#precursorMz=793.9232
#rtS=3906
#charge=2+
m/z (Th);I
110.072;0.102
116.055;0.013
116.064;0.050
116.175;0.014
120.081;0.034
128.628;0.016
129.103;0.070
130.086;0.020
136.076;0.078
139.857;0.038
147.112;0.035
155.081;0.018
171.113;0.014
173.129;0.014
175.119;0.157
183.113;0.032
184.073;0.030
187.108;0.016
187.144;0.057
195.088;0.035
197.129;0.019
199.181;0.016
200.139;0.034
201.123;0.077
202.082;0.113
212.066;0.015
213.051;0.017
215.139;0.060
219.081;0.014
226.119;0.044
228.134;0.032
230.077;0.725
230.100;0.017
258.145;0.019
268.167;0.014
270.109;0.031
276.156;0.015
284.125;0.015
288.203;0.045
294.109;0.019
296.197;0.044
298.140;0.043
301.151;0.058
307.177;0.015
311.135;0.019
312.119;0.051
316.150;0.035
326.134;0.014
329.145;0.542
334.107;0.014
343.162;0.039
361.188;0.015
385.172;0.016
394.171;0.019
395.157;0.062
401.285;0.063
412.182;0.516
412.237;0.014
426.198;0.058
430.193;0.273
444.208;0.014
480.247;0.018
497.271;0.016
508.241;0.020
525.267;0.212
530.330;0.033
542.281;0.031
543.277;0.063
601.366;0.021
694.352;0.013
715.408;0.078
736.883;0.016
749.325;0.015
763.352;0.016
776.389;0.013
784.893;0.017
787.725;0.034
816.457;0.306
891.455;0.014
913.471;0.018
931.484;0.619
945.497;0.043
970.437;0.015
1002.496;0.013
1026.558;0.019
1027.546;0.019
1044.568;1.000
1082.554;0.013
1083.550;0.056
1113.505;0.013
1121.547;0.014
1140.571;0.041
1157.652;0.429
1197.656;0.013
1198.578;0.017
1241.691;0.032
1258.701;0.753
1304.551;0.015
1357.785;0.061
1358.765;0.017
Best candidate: NDVTIIDTNAELIR
ID confidence: 0.99
Modifications: none
Chemical formula: C67H115N19O25
Calculated monoisotopic mass: 1585.8312 Da
Precursor error: +0.4 ppm
Explained intensity: 79%
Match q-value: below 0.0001
From protein: Trk system potassium uptake protein TrkA (Pden_4126, A1B9J6)
Position in protein: 24-37
Annotation: 175.119 y1, 288.203 y2, 401.285 y3, 530.330 y4, 601.366 y5, 715.408 y6, 816.457 y7, 931.484 y8, 1044.568 y9, 1157.652 y10, 1258.701 y11, 230.077 b2, 329.145 b3, 430.193 b4, 543.277 b5, 913.471 y8-18, 1026.558 y9-18, 1027.546 y9-17, 212.066 b2-18, 213.051 b2-17, 311.135 b3-18, 312.119 b3-17, 412.182 b4-18, 525.267 b5-18, 202.082 a2, 301.151 a3, 173.129 int(VT-28), 183.113 int(VT-18), 187.144 int(TI-28), 197.129 int(TI-18), 201.123 int(VT), 215.139 int(TI), 298.140 int(DVT-18), 316.150 int(DVT), 444.208 int(IDTN)

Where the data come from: Taxon: Paracoccus denitrificans SD1. Sample details: material: cells. Proteolysis was carried out with trypsin. Recorded with HCD fragmentation (instrument: Orbitrap Exploris 480).